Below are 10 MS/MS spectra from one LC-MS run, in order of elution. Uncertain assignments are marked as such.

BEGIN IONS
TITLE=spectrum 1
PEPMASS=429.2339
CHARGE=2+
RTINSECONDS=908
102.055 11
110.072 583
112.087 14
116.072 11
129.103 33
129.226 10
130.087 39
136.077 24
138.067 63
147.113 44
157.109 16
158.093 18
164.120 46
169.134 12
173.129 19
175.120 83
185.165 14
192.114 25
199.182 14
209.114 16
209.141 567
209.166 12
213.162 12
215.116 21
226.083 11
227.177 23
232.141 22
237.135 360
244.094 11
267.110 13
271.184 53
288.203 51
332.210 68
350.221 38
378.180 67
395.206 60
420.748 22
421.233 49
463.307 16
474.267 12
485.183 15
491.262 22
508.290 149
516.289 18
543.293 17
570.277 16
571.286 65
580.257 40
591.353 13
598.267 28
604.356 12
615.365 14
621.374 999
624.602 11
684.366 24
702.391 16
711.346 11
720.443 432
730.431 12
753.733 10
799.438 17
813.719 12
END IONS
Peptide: HEMSLIK
Match confidence: long shot
Other contenders: none found
Annotated peaks: 102.055 [immonium E]; 110.072 [immonium H]; 129.103 [y1-H2O]; 130.087 [y1-NH3]; 147.113 [y1]; 267.110 [b2]; 485.183 [b4]; 580.257 [b5-H2O]; 591.353 [y5]; 598.267 [b5]; 702.391 [y6-H2O]; 711.346 [b6]

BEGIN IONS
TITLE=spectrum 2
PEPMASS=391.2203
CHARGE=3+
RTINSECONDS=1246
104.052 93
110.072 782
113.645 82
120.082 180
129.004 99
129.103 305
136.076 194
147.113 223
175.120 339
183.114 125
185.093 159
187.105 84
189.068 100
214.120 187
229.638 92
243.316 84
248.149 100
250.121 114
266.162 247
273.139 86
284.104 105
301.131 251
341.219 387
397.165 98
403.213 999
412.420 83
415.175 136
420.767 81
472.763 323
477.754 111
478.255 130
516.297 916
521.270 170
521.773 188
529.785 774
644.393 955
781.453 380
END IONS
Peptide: no confident match

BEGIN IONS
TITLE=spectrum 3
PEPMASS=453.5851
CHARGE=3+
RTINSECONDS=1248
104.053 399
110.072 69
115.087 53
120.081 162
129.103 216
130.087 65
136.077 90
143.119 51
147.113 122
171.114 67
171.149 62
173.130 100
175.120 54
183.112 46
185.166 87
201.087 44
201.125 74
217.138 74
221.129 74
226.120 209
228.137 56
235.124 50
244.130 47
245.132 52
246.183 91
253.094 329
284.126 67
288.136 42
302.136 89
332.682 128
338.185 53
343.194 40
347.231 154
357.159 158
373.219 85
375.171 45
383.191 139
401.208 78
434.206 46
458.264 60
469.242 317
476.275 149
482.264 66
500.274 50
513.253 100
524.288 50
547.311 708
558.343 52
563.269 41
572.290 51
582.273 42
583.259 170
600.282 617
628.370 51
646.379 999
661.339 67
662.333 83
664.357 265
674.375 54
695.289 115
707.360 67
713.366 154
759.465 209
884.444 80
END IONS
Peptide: GK(ac)PQM(ox)IVAETVK
Match confidence: very likely
Other contenders: none found
Formula: C59H103N15O19S; Calculated mass: 1357.7275 Da; Intensity explained: 60%; Bonds covered: 8 of 11; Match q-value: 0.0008; Order not shown by the fragments: G1-K2, P3-M5
Annotated peaks: 104.053 [immonium M]; 129.103 [y1-H2O]; 130.087 [y1-NH3]; 143.119 [immonium K(ac)]; 147.113 [y1]; 171.114 [int VA]; 173.130 [int TV-CO]; 183.112 [int TV-H2O]; 201.087 [int AE]; 201.125 [int TV]; 226.120 [int PQ]; 228.137 [b2]; 246.183 [y2]; 284.126 [int AET-H2O]; 302.136 [int AET]; 347.231 [y3]; 458.264 [y4-H2O]; 476.275 [y4]; 547.311 [y5]; 572.290 [a5]; 582.273 [b5-H2O]; 583.259 [b5-NH3]; 600.282 [b5]; 628.370 [y6-H2O]; 646.379 [y6]; 713.366 [b6]; 759.465 [y7]

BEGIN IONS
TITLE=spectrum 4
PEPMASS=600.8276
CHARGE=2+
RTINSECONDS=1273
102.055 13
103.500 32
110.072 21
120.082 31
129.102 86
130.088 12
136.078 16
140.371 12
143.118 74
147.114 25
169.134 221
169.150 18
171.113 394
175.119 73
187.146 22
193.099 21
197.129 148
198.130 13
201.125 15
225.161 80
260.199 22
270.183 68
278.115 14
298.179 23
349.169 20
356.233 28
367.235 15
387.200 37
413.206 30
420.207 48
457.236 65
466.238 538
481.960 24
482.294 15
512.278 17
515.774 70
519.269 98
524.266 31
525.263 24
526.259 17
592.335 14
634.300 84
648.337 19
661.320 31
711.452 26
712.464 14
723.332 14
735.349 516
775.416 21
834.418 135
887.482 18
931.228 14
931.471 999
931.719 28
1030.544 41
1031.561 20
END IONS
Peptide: GIVPVSAMGAGNK
Match confidence: toss-up
Other contenders: none found
Annotated peaks: 129.102 [y1-H2O]; 130.088 [y1-NH3]; 143.118 [a2]; 147.114 [y1]; 169.134 [int VP-CO]; 171.113 [b2]; 197.129 [int VP]; 198.130 [int VP 13C]; 270.183 [b3]; 367.235 [b4]; 457.236 [y10-H2O(2+)]; 466.238 [y10(2+)]; 515.774 [y11(2+)]; 735.349 [y8]; 834.418 [y9]; 931.471 [y10]; 1030.544 [y11]

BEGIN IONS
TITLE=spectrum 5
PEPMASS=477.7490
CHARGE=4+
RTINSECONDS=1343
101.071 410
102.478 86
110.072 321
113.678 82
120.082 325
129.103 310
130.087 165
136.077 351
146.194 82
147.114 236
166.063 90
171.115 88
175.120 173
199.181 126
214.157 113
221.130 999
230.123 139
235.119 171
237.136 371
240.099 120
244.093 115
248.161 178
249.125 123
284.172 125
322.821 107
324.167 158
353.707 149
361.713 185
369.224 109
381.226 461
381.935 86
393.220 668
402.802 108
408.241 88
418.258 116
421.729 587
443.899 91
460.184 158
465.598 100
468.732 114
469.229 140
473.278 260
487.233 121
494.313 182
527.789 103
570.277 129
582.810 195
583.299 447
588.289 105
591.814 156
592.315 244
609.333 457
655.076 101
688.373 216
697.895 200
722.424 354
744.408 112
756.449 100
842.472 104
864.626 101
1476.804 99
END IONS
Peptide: unassigned

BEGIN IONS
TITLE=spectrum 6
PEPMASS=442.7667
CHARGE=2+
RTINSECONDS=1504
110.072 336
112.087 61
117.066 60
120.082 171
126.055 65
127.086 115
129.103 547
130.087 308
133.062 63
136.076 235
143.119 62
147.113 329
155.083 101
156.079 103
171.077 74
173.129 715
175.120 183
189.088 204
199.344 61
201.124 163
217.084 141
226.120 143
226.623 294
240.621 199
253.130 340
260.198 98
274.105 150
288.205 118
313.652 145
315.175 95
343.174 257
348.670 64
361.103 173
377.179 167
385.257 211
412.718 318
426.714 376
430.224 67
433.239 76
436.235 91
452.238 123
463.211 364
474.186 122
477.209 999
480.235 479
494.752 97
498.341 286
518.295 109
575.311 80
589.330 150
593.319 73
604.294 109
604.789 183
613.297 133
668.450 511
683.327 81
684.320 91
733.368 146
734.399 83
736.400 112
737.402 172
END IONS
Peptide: SEGIIPLR
Match confidence: very likely
Other contenders: none found
Formula: C39H69N11O12; Calculated mass: 883.5127 Da; Intensity explained: 16%; Bonds covered: 6 of 7; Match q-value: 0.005; Order not shown by the fragments: S1-E2
Annotated peaks: 112.087 [immonium R-NH3]; 175.120 [y1]; 189.088 [a2]; 217.084 [b2]; 274.105 [b3]; 288.205 [y2]; 385.257 [y3]; 498.341 [y4]; 668.450 [y6]

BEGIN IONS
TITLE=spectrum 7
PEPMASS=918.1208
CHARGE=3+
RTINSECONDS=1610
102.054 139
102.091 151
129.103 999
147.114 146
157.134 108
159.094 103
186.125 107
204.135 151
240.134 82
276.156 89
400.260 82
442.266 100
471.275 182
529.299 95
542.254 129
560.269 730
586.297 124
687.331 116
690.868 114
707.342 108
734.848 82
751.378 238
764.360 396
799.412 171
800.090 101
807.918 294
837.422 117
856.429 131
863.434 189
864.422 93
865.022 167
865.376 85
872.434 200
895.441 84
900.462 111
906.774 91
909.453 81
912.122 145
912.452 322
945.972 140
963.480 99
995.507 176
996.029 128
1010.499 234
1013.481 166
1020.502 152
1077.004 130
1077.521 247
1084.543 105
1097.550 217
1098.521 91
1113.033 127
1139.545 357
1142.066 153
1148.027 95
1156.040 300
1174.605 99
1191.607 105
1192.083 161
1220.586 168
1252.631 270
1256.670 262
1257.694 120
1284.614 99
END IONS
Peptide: AIKESAGAWSDENHPELQTVVDVEK
Match confidence: very likely
Other contenders: none found
Formula: C119H186N32O43; Calculated mass: 2751.3352 Da; Intensity explained: 29%; Bonds covered: 7 of 24; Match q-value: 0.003; Order not shown by the fragments: A1-I2, K3-E4, G7-H14, P15-V23
Annotated peaks: 102.054 [immonium E]; 129.103 [y1-H2O]; 147.114 [y1]; 157.134 [a2]; 159.094 [immonium W]; 276.156 [y2]; 442.266 [b4]; 529.299 [b5]; 900.462 [y8-NH3]; 912.122 [parent-H2O(3+)]; 912.452 [parent-NH3(3+)]; 1077.004 [y19(2+)]; 1098.521 [b11-H2O]; 1156.040 [y21(2+)]; 1256.670 [y11]; 1284.614 [y23(2+)]

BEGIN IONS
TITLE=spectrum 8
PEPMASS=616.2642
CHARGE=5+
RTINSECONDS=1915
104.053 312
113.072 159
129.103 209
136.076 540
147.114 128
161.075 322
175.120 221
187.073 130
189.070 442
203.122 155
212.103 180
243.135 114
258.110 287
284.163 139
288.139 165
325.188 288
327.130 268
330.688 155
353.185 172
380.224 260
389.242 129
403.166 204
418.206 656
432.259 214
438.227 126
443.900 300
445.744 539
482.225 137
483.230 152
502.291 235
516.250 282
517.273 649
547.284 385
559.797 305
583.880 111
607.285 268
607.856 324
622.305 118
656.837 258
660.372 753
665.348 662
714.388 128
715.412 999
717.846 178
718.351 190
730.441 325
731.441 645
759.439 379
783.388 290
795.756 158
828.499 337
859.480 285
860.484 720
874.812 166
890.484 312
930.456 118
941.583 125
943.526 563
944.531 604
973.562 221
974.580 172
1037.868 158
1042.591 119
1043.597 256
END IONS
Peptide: unidentified

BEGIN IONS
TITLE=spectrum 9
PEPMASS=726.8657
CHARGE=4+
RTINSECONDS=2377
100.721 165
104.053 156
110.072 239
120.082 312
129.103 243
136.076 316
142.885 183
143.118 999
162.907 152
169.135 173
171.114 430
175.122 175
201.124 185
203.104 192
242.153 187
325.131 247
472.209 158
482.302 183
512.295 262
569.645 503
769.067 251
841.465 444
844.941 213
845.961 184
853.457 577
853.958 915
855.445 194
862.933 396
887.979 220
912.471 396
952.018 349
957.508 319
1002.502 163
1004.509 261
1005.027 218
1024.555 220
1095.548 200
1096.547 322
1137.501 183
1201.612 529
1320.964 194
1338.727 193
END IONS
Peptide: not identified

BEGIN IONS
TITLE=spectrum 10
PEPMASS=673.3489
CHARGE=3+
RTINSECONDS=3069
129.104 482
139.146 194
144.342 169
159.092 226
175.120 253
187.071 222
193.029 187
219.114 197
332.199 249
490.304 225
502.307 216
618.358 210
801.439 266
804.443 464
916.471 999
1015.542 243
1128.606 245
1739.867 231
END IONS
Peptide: GESLEDVVNASLWQTLTR
Match confidence: very likely
Other contenders: none found
Formula: C87H140N24O31; Calculated mass: 2017.0116 Da; Intensity explained: 49%; Bonds covered: 5 of 17; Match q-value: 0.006; Order not shown by the fragments: G1-E2, S3-L12, T15-T17
Annotated peaks: 159.092 [immonium W]; 175.120 [y1]; 187.071 [b2]; 490.304 [y4]; 618.358 [y5]; 804.443 [y6]; 916.471 [y16(2+)]

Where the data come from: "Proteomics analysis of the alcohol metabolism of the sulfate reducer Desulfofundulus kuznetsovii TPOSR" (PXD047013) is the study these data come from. organism=Desulfofundulus sp. TPOSR. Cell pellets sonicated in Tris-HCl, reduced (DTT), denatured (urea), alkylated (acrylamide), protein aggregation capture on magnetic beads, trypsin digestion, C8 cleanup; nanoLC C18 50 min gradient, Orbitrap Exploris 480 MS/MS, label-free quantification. Recorded for this sample: strain: TPOSR (DSM 110707); genome: GCF_011393055.1; material: cells; treatment: lactate (20 mM) as electron donor; time: mid-exponential phase. Proteolysis was carried out with trypsin. How were the spectra acquired? On Orbitrap Exploris 480, using HCD.